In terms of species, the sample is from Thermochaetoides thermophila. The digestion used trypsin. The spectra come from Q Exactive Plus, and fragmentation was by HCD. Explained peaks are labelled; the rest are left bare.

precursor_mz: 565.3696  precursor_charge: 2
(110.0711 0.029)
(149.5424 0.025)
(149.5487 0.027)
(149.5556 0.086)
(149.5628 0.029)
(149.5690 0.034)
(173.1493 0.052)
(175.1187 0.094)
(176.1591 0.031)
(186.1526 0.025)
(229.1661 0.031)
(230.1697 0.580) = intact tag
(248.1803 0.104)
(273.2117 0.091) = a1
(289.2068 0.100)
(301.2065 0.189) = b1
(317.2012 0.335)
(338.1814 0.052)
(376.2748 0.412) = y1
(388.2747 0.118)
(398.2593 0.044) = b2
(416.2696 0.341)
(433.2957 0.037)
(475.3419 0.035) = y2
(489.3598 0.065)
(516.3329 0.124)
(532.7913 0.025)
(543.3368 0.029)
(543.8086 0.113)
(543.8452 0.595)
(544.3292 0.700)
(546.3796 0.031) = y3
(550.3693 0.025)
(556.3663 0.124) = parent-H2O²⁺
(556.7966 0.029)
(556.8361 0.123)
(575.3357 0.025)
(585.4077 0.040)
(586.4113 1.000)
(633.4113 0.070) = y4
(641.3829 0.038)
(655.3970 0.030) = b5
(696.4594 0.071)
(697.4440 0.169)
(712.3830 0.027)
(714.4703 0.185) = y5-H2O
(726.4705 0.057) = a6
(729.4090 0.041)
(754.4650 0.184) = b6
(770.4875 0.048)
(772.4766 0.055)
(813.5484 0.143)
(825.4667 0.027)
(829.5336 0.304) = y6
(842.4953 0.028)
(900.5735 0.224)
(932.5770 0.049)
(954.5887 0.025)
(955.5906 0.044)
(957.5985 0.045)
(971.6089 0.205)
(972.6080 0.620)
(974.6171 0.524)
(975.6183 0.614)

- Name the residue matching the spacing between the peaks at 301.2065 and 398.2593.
  The step is 97.0528; proline (P) has residue mass 97.0528 and matches it.

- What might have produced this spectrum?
  [+229.1629]-APVSAVK[+229.1629]
ID confidence: 99%

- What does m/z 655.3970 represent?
  mz=655.3970; ion=b5; description=the first 5 residues (APVSA), charge 1+